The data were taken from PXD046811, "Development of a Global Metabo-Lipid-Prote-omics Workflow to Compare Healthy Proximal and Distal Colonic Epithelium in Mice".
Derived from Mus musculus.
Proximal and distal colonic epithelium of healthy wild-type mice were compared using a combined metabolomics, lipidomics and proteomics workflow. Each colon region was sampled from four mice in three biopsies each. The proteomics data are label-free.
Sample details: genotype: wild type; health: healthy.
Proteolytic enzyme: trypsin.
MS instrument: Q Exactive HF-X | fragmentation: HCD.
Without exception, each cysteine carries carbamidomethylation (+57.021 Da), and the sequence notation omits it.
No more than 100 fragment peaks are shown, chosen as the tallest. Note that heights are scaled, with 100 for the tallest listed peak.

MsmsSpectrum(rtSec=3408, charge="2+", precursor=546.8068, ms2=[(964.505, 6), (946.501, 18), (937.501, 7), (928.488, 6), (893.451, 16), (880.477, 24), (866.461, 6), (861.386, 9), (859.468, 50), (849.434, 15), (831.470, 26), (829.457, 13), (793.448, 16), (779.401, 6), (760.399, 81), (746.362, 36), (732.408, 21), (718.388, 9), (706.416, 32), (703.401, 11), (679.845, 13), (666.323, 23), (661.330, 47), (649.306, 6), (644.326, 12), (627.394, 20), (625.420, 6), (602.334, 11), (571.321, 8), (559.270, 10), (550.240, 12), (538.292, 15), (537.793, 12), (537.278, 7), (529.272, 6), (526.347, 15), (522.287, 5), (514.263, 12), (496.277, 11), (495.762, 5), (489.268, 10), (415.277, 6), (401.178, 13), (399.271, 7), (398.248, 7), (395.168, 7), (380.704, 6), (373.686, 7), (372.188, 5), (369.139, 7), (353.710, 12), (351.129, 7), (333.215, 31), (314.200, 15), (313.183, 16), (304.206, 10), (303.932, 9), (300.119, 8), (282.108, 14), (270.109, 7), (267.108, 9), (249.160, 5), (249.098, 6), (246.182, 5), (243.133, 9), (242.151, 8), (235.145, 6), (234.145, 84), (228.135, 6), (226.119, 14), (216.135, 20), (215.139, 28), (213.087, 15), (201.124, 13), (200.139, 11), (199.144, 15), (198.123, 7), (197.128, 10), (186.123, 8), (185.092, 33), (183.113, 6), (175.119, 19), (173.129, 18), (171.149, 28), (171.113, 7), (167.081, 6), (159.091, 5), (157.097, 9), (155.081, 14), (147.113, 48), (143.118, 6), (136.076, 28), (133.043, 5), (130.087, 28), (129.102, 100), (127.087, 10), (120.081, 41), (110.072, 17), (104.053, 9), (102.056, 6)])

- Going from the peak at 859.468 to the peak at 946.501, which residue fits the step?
  The peaks are 87.033 apart, matching serine (S) with residue mass 87.032.

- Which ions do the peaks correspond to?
  147.113 (y1 +K), 234.145 (y2 +S), 333.215 (y3 +V), 401.178 (b3 +RED), 514.263 (b4 +L), 661.330 (b5 +F), 760.399 (b6 +V), 380.704 (b6++), 859.468 (b7 +V), 946.501 (b8 +S), 129.102 (y1-H2O), 130.087 (y1-NH3), 216.135 (y2-H2O), 372.188 (b6-NH3++), 928.488 (b8-H2O), 732.408 (a6), 831.470 (a7), 538.292 (precursor-NH3++), 102.056 (immonium E), 120.081 (immonium F)

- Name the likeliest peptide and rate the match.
  REDLFVVSK - very high
Likely interfering peptide: DPSSPLYSVK [z=2] - 213.087 (b2), 246.182 (y2), 300.119 (b3), 496.277 (y4), 706.416 (y6), 793.448 (y7), 880.477 (y8)